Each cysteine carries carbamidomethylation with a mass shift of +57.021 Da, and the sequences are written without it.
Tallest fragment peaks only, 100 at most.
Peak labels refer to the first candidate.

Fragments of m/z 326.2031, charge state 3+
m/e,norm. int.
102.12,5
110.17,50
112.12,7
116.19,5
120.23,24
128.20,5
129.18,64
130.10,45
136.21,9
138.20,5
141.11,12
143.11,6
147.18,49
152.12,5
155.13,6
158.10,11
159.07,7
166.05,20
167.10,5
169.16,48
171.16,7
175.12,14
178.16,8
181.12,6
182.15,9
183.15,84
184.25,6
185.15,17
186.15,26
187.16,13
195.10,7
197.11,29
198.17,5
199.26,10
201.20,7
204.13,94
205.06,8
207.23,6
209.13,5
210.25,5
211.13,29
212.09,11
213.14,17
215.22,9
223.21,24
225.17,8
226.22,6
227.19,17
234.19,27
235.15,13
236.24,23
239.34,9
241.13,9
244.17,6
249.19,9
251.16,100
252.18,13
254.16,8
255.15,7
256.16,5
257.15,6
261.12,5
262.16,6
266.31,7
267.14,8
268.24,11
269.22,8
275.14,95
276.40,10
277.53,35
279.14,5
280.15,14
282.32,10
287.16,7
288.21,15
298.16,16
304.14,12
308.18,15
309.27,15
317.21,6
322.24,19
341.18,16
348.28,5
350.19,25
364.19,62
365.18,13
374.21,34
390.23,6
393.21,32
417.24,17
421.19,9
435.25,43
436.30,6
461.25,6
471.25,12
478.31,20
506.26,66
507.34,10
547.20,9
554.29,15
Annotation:
ion	m/z
immonium H	110.17
y1	147.18
y2-H2O	186.15
y2	204.13
y5^2+	236.24
b2	251.16
y3-H2O	257.15
y3	275.14
b3	364.19
b3 isotope	365.18
y4	374.21
b4-H2O	417.24
b4	435.25
b4 isotope	436.30
y5	471.25
b5	506.26
b5 isotope	507.34
Rank 1: LHIAAPVAGK
Confidence: very high, 99%
Theoretical neutral mass: 975.5866 Da; Error: +0.9 ppm; Observed mass: 975.587 Da; Order not fixed by the main ion series: L1-H2

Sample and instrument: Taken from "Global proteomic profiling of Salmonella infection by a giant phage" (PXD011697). The origin of the sample is Salmonella phage SPN3US. Conditions of this sample: material: cells; medium: M9CA medium with glucose. The enzyme used for digestion was trypsin. The instrument used was Orbitrap Fusion Lumos. Fragment masses are of low resolution, good to about 0.5 m/z.